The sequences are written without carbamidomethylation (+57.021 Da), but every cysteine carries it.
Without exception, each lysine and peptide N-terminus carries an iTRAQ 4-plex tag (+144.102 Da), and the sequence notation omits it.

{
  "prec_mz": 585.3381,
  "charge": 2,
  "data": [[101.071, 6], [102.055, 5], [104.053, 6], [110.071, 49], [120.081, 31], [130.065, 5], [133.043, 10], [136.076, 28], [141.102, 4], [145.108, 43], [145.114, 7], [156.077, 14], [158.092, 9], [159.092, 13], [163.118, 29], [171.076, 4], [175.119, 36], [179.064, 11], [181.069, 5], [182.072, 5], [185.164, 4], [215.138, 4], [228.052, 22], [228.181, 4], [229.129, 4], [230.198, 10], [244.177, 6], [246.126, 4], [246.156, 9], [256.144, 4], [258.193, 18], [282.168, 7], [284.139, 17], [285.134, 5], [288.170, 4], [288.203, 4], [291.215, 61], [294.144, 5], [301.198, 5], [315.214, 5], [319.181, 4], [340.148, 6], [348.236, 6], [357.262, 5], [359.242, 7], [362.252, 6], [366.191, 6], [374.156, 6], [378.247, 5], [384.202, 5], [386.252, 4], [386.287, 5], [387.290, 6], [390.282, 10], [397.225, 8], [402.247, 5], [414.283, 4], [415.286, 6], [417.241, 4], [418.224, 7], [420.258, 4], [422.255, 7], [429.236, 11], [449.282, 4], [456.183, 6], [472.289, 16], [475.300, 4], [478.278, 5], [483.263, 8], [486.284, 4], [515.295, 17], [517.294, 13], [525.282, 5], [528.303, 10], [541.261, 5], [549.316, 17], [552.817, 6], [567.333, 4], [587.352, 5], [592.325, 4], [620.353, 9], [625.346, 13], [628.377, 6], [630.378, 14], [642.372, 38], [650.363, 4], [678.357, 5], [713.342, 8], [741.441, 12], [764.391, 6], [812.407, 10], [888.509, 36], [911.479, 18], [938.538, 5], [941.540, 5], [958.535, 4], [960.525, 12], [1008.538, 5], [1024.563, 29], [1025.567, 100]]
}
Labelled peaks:
110.071 → imm H
120.081 → imm F
145.108 → tag ion
158.092 → y1-NH3
159.092 → imm W
175.119 → y1
229.129 → y2-NH3
246.156 → y2
282.168 → b1
359.242 → y3
397.225 → int. PWL
429.236 → b2
528.303 → b3
642.372 → y5
741.441 → y6
888.509 → y7
Match: HFVPWLAR
ID confidence: 99%
Next best: none
Elemental formula: C55[13C]3H84N15[15N]O10 | Monoisotopic mass: 1168.6627 Da | Intensity explained: 29% | Cleavages seen: 6 of 7 | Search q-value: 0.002 | Protein's organism: Mus musculus | Neutral mass: 1168.662 Da

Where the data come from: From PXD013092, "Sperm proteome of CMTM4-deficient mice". This one is from Mus musculus. Conditions of this sample: material: sperm; itraq mix: Cmtm4 knockout and wild type. Peptides were generated by digestion with trypsin. Instrument for these spectra: Q Exactive.